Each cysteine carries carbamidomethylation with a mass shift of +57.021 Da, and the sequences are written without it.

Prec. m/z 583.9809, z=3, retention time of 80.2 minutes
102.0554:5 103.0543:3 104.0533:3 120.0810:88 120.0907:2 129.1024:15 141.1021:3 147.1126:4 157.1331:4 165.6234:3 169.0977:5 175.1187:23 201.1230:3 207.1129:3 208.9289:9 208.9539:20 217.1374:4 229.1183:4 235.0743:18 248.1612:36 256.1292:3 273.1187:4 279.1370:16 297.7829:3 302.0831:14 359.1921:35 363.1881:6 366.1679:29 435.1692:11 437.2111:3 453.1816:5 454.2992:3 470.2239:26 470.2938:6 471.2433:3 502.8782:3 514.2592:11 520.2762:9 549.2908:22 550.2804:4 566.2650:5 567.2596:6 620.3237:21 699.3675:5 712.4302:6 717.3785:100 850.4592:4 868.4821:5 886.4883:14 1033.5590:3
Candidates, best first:
1) IKDLLESSFPASVDTK | confident
Theoretical neutral mass: 1748.9196 Da
Intensity explained: 66%
Cleavages seen: 9 of 15
From protein: Uncharacterized protein (BSQ49_12475, A0A3S6QXV3)
Residues: 685-700
Protein's organism: Liquorilactobacillus hordei
Neutral mass: 1748.921 Da
Stretches of unproven order: I1-L4, L5-E6, S12-V13
Peak identities: {"y7": 717.3785, "F immonium": 120.0810, "y2": 248.1612, "y7^2": 359.1921, "int(PASVD)": 470.2239, "y5": 549.2908, "y6": 620.3237, "y1-H2O": 129.1024, "b8": 886.4883, "b6": 712.4302, "b4": 470.2938, "y3": 363.1881, "int(PA)": 169.0977, "y7-H2O": 699.3675, "b8-H2O": 868.4821, "E immonium": 102.0554, "int(DL)": 229.1183, "y1": 147.1126, "b9": 1033.5590, "int(PAS)": 256.1292, "int(DL-CO)": 201.1230, "int(DLLE)": 471.2433, "int(PA-CO)": 141.1021}

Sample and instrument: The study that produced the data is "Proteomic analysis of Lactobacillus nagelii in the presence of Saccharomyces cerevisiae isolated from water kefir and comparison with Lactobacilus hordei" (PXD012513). Peptides were produced with trypsin as the protease. Tandem mass spectra were obtained on Q Exactive HF by means of HCD fragmentation.